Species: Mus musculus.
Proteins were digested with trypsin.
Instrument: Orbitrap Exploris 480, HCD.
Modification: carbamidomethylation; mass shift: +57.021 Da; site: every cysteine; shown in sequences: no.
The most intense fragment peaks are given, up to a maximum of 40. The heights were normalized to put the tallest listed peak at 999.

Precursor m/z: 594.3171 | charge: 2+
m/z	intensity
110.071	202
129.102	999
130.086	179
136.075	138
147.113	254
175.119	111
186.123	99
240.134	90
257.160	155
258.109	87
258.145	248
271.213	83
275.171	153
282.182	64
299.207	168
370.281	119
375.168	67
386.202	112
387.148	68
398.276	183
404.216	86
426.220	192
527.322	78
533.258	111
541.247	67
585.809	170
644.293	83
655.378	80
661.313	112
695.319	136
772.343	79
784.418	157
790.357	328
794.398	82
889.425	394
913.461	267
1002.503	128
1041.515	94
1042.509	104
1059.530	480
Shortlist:
1. KGIVEQEEQK | 99%
Calculated monoisotopic mass: 1186.6194 Da
Matched intensity: 82%
Cleavages seen: 9 of 9
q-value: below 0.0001
From protein: Splicing factor C9orf78 homolog (Q3TQI7)
Location: 127-136
Organism: Mus musculus
Measured neutral mass: 1186.620 Da
Stretches of unproven order: none
Marked peaks: y1-H2O (129.102), y1-NH3 (130.086), y1 (147.113), b2 (186.123), y2-H2O (257.160), int. EQ (258.109), y2-NH3 (258.145), a3 (271.213), y2 (275.171), b3-NH3 (282.182), b3 (299.207), a4 (370.281), y3-H2O (386.202), int. EQE (387.148), b4 (398.276), y3 (404.216), b5 (527.322), y4 (533.258), y5-NH3 (644.293), b6 (655.378), y5 (661.313), y6-H2O (772.343), b7 (784.418), y6 (790.357), y7 (889.425), b8 (913.461), y8 (1002.503), b9 (1041.515), y9-NH3 (1042.509), y9 (1059.530)